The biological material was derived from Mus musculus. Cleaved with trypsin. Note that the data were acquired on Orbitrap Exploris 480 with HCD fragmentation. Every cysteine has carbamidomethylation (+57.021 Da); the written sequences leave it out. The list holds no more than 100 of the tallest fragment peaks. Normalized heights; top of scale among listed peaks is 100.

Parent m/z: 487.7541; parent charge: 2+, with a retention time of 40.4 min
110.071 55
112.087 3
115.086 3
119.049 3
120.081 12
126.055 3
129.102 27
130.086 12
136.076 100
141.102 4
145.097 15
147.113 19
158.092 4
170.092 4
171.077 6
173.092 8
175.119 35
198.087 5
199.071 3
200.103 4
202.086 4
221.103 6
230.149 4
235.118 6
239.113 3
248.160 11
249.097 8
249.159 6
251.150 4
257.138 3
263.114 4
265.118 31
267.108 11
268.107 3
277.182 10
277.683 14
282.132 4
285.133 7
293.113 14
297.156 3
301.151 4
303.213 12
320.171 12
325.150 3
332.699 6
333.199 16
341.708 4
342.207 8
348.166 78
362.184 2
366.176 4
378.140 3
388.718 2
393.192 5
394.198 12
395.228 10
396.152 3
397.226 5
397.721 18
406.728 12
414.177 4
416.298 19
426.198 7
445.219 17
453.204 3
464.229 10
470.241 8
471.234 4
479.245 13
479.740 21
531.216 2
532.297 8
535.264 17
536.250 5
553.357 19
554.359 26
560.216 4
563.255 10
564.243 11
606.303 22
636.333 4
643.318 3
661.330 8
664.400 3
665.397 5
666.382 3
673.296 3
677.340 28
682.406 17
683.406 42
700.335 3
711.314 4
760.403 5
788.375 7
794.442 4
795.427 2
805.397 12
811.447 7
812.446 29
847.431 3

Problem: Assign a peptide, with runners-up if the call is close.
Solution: YEEHLKR
Estimated probability: 99%

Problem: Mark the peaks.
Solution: immonium Y = 136.08, immonium H = 110.07, y1 = 175.12, a2 = 265.12, y3 = 416.30, y4 = 553.36, y5 = 682.41, b2 = 293.11, prec-NH3++ = 479.25, y2 = 303.21, y4++ = 277.18, y6 = 811.45, y5-H2O++ = 332.70, y5++ = 341.71, y1-NH3 = 158.09, internal EEH-H2O = 378.14, internal EEH = 396.15, immonium R-NH3 = 112.09